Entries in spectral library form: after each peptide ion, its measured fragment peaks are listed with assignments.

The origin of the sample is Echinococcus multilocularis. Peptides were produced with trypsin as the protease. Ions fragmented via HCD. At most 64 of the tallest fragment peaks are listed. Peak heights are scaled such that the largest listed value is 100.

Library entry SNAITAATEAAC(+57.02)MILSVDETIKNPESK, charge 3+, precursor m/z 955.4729
202.082	80	b2
215.140	5	internal IT
215.678	14	?
226.119	4	?
228.098	6	?
234.145	13	y2
245.127	4	a3
255.109	5	b3-H2O
268.166	5	internal AIT-H2O
273.119	100	b3
284.125	3	internal ATE-H2O
286.176	5	internal AIT
299.172	3	internal NAI
302.135	6	internal ATE
302.662	7	?
327.167	4	?
341.182	11	?
355.161	4	?
356.159	4	?
358.210	6	a4
363.115	3	internal AC(+57.02)M
373.172	5	internal AATE
374.169	5	?
386.203	8	b4
410.165	3	?
426.198	3	?
427.194	11	?
428.191	3	?
442.232	4	y4-H2O
445.201	3	?
452.218	4	?
460.240	27	y4
469.238	3	b5-H2O
487.251	6	b5
498.230	3	?
523.252	3	?
527.245	3	?
540.276	3	b6-H2O
557.261	4	y5-NH3
558.289	4	b6
574.286	14	y5
575.282	4	?
598.284	5	?
702.381	13	y6
777.327	3	?
806.317	3	?
815.462	5	y7
830.354	3	?
887.451	4	?
916.507	5	y8
932.468	3	y16++
1000.526	3	?
1003.486	4	?
1045.551	6	y9
1118.547	3	y20++
1154.570	4	?
1160.577	15	y10
1240.100	6	y23++
1259.641	6	y11
1346.679	22	y12
1459.771	17	y13
1572.846	7	y14
1703.875	4	y15
1863.955	3	?
Reliability: high, 99%

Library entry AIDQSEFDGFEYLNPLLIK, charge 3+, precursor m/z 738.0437
157.134	73	a2
159.092	67	?
175.119	86	?
177.103	26	?
183.149	34	?
185.129	59	b2
187.144	23	y3++
197.128	25	?
199.071	17	?
199.181	26	?
201.123	33	?
211.144	41	?
212.102	36	?
215.139	24	?
216.098	33	?
217.082	17	?
228.134	23	?
229.117	27	?
243.134	23	?
244.092	34	?
249.159	25	?
260.197	23	y2
283.144	51	?
300.156	23	b3
301.129	29	?
302.630	34	?
302.673	24	?
311.139	32	?
320.128	19	?
324.228	50	internal PLL
325.186	33	internal LNP
373.279	27	y3
396.203	19	?
416.262	29	?
421.245	18	?
438.270	32	internal LNPL
545.302	24	?
583.417	100	y5
614.283	19	?
632.283	26	?
646.353	82	?
697.463	79	y6
698.458	17	?
702.387	39	y12-H2O++
720.334	30	?
730.369	22	?
745.366	22	?
759.439	63	?
810.551	60	y7
851.508	27	?
874.421	34	?
875.391	18	?
887.485	27	?
952.470	22	?
973.612	54	y8
974.577	38	?
975.539	17	?
979.550	25	?
1075.571	28	?
1102.657	28	y9
1116.616	38	?
1117.598	17	?
1146.604	23	?
1463.798	18	?
Reliability: high, 99%